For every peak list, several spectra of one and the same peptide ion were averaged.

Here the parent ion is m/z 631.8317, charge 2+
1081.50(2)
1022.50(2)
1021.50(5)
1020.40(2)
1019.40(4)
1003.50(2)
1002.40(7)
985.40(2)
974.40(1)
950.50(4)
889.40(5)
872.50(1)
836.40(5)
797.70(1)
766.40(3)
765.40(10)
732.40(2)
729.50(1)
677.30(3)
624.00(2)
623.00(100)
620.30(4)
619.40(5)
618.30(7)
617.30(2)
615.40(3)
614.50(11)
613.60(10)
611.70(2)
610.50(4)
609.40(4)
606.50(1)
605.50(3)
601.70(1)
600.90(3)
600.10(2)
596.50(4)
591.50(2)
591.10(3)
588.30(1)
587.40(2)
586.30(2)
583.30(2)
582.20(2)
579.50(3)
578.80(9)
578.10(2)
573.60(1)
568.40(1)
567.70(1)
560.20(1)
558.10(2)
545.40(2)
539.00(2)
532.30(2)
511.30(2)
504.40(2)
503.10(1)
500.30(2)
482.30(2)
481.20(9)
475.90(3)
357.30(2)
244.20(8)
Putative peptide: QLANAFNM(+15.99)IPK
Match confidence: almost certain, 99%
Modifications: oxidation on M8 | Cleavages seen: 6 of 10 | Source protein: ARS-binding protein 2 (abp2, Q9USY4) | Protein positions: 40-50 | Protein's organism: Schizosaccharomyces pombe
Fragment annotation: 244.20 = y2+, 618.30 = y5+, 765.40 = y6+, 836.40 = y7+, 950.50 = y8+, 475.90 = y8++, 1021.50 = y9+, 1019.40 = b9+, 481.20 = b5-NH3+, 889.40 = b8-NH3+, 1002.40 = b9-NH3+, 617.30 = a6+, 623.00 = p-H2O++, 482.30 = b5-NH3+ iso1, 766.40 = y6+ iso1, 1020.40 = b9+ iso1, 1022.50 = y9+ iso1

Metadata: organism=Schizosaccharomyces pombe. Which fragmentation method? CID. Expect fragment mass errors of up to 0.5 m/z.